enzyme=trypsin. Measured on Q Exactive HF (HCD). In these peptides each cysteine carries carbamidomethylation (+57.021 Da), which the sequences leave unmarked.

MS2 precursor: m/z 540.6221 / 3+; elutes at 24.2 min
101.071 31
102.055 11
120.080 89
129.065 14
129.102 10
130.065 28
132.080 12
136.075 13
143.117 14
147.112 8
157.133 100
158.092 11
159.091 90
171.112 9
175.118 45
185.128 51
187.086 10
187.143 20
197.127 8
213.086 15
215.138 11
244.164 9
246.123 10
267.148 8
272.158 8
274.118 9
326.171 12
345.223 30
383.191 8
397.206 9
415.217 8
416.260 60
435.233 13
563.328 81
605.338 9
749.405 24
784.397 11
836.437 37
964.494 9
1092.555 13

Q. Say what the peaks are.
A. 175.118 y1+, 345.223 y3+, 416.260 y4+, 563.328 y5+, 749.405 y6+, 836.437 y7+, 964.494 y8+, 1092.555 y10+, 185.128 b2+, 415.217 b4+, 158.092 y1-NH3+, 397.206 b4-H2O+, 157.133 a2+, 129.065 int(GA), 143.117 int(LG-CO), 171.112 int(LG), 187.143 int(TL-CO), 197.127 int(TL-H2O), 215.138 int(TL), 246.123 int(SW-CO), 272.158 int(TLG), 274.118 int(SW), 101.071 Q immonium, 102.055 E immonium, 120.080 F immonium, 159.091 W immonium

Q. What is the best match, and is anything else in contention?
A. ALETLGAQSWFAGLR
How sure: firm